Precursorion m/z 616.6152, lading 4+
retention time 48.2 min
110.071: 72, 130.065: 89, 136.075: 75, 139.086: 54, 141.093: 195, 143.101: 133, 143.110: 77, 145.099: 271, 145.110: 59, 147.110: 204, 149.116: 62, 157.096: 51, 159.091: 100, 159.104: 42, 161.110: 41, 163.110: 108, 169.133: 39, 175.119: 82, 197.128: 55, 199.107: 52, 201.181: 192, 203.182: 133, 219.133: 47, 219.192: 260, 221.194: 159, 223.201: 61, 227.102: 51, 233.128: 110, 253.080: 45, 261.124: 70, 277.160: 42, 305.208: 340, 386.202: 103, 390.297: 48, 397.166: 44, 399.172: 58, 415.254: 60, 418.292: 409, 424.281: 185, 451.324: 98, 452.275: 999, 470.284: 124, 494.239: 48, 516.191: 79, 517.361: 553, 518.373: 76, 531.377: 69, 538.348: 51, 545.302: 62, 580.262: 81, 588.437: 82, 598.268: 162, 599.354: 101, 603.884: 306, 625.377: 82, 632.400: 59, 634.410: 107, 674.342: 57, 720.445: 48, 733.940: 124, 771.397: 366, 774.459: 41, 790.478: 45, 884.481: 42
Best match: (+304.21)-ILAGDK(+304.21)PYILPEELQR (very strong)
Molecular formula: C99[13C]14H187N27[15N]2O31; Theoretical neutral mass: 2462.4358 Da; Precursor mass error: -1.7 ppm; Intensity explained: 27%; Cleavages seen: 10 of 15; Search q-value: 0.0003; Protein match: Alpha-actinin, sarcomeric (C7M84_009022, A0A3R7SS49); Species: Penaeus vannamei
Assigned peaks: 175.119 = y1; 545.302 = y4; 674.342 = y5; 771.397 = y6; 386.202 = y6^2+; 884.481 = y7; 418.292 = b1; 531.377 = b2; 774.459 = b5; 603.884 = b6^2+; 733.940 = b8^2+; 790.478 = b9^2+; 390.297 = a1; 136.075 = immonium Y; 305.208 = cleaved tag

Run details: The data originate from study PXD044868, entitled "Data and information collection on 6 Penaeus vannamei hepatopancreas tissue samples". The sample was obtained from Penaeus vannamei. Conditions of this sample: material: hepatopancreas; treatment: white spot syndrome virus infection; time: 12 h post infection. The sample was digested using trypsin. Measurements were performed with Q Exactive HF as the instrument.